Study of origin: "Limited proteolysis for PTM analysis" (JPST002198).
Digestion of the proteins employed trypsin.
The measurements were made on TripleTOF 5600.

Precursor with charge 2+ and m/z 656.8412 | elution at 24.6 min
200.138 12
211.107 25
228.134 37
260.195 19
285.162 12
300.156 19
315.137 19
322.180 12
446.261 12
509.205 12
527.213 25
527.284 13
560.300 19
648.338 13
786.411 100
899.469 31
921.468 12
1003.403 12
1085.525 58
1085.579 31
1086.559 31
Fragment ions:
  260.195 y(2) +LK
  446.261 y(4) +AD
  560.300 y(5) +N
  786.411 y(7) +PE
  899.469 y(8) +I
  228.134 b(2) +VQ
  527.284 b(5) +GEI
  211.107 b(2)-NH3
  200.138 a(2)
  648.338 parent-NH3²⁺
  300.156 GEI internal
Ranking:
- VQGEIPENADLK (prob. 99%)
Modified residues: none
Chemical formula: C56H93N15O21
Calculated monoisotopic mass: 1311.6670 Da
Mass error: +0.6 ppm
Backbone bonds with an ion: 6 of 11
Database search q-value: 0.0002
Protein match: 33 kDa chaperonin (hslO, P0A6Y7)
Protein's organism: Escherichia coli
Measured neutral mass: 1311.668 Da
Residues the ladder does not order: V1-Q2, G3-E4, P6-E7, A9-D10, L11-K12